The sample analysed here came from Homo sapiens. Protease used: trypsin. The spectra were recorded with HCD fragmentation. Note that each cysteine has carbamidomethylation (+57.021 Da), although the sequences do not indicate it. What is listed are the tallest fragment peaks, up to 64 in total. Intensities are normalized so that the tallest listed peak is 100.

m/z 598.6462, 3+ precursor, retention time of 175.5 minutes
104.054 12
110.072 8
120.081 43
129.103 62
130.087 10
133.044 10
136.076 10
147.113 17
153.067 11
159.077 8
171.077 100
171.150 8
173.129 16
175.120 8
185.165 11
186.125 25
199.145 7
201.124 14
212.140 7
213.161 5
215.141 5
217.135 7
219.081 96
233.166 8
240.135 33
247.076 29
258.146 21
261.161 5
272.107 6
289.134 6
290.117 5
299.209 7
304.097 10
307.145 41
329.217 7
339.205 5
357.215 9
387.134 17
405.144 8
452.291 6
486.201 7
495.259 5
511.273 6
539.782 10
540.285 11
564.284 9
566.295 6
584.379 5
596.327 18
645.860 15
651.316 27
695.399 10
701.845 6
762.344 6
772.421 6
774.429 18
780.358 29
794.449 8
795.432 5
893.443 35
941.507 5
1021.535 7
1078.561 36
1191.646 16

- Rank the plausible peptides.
  DMGTVVLGKLESGSICK
How sure: 99%

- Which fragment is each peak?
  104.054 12 imm(M)
110.072 8 unassigned
120.081 43 unassigned
129.103 62 y1-H2O
130.087 10 y1-NH3
133.044 10 imm(C(cam))
136.076 10 unassigned
147.113 17 y1
153.067 11 unassigned
159.077 8 GT internal
171.077 100 unassigned
171.150 8 VV-CO internal
173.129 16 TV-CO internal
175.120 8 unassigned
185.165 11 VL-CO internal
186.125 25 GK internal
199.145 7 VV internal
201.124 14 TV internal
212.140 7 unassigned
213.161 5 VL internal
215.141 5 unassigned
217.135 7 unassigned
219.081 96 a2
233.166 8 unassigned
240.135 33 GTV-H2O internal
247.076 29 b2
258.146 21 GTV internal
261.161 5 unassigned
272.107 6 unassigned
289.134 6 y2-H2O
290.117 5 y2-NH3
299.209 7 LGK internal
304.097 10 b3
307.145 41 y2
329.217 7 unassigned
339.205 5 unassigned
357.215 9 GTVV internal
387.134 17 b4-H2O
405.144 8 b4
452.291 6 unassigned
486.201 7 b5-H2O
495.259 5 unassigned
511.273 6 y9(2+)
539.782 10 y10(2+)
540.285 11 y10(2+) 13C
564.284 9 y5
566.295 6 unassigned
584.379 5 unassigned
596.327 18 y11(2+)
645.860 15 y12(2+)
651.316 27 y6
695.399 10 y13(2+)
701.845 6 unassigned
762.344 6 y7-H2O
772.421 6 unassigned
774.429 18 y15(2+)
780.358 29 y7
794.449 8 unassigned
795.432 5 unassigned
893.443 35 y8
941.507 5 unassigned
1021.535 7 y9
1078.561 36 y10
1191.646 16 y11

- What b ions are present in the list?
  b2, b3 and b4.

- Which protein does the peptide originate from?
  Eukaryotic peptide chain release factor GTP-binding subunit ERF3A (GSPT1, P15170), residues 312 to 328.